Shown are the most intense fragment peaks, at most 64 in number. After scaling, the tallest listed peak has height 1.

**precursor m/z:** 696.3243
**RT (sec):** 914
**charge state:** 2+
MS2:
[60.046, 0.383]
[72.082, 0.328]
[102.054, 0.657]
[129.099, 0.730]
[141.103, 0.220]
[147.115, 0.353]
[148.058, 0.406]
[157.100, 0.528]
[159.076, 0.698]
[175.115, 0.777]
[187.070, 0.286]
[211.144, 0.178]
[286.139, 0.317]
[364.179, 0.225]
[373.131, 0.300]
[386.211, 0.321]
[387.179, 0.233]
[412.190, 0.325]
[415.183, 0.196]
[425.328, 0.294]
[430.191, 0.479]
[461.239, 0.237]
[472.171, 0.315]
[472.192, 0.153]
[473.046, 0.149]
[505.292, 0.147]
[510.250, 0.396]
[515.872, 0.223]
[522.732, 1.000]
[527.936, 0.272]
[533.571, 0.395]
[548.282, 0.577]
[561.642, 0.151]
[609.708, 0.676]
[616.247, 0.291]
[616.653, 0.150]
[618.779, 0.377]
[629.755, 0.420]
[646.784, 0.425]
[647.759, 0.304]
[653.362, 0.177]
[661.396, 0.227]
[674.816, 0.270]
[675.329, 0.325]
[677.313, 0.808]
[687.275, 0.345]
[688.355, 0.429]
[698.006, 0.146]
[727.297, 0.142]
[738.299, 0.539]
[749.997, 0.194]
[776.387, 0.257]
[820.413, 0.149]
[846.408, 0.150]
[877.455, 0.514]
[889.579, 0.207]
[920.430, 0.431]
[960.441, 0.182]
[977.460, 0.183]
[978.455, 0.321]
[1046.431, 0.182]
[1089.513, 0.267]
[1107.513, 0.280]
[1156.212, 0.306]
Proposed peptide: VGEEGGSVESK[Carbamyl]DR - fairly confident
Formula: C54H90N18O25 | Monoisotopic mass: 1390.6325 Da | Error: +1.1 ppm | Explained intensity: 27% | Bond coverage: 9 of 12 | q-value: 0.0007 | Protein match: Dehydrin ERD10 (L484_011671, W9RF95) | Protein positions: 14-26 | Neutral mass: 1390.634 Da | Order not fixed by the main ion series: G6-S7, K11-R13
Annotation: 677.313 -> y_5, 102.054 -> imm E, 548.282 -> y_4, 157.100 -> b_2, 920.430 -> y_8, 646.784 -> y_12²⁺, 72.082 -> imm V, 286.139 -> b_3, 373.131 -> GEEG internal, 616.247 -> b_7, 776.387 -> y_6, 461.239 -> y_3, 415.183 -> b_4, 977.460 -> y_9, 960.441 -> y_9-NH3, 846.408 -> y_7-NH3

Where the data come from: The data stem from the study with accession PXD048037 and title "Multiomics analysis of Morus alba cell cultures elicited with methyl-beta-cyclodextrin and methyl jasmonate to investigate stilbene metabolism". The sample material stems from Morus alba. Enzyme used for proteolysis: trypsin. Instrument: 6550 iFunnel Q-TOF LC/MS (fragmentation by CID).